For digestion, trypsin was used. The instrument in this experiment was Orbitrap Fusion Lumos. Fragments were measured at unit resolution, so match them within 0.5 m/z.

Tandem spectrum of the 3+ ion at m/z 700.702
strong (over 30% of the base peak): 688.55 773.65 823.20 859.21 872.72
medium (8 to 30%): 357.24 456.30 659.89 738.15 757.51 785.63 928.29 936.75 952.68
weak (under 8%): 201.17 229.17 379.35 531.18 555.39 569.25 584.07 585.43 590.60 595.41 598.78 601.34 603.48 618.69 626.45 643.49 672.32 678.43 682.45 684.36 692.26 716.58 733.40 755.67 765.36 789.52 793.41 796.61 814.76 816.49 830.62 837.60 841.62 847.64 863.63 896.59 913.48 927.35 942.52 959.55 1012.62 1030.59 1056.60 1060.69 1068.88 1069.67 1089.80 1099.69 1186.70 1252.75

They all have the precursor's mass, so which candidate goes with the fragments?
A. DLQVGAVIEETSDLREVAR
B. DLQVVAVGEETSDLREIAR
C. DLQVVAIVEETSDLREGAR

Option B. Looking at matched b and y ions, we get 9 for A, 19 for B and 12 for C.

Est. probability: 99%
Annotation: 757.51 -> y6; 959.55 -> y8; 1060.69 -> y9; 595.41 -> y10++; 659.89 -> y11++; 688.55 -> y12++; 738.15 -> y13++; 773.65 -> y14++; 823.20 -> y15++; 936.75 -> y17++; 357.24 -> b3; 555.39 -> b5; 672.32 -> b13++; 928.29 -> b17++; 942.52 -> y8-NH3; 201.17 -> a2; 456.30 -> b4 or b9++; 872.72 -> y16++ or y7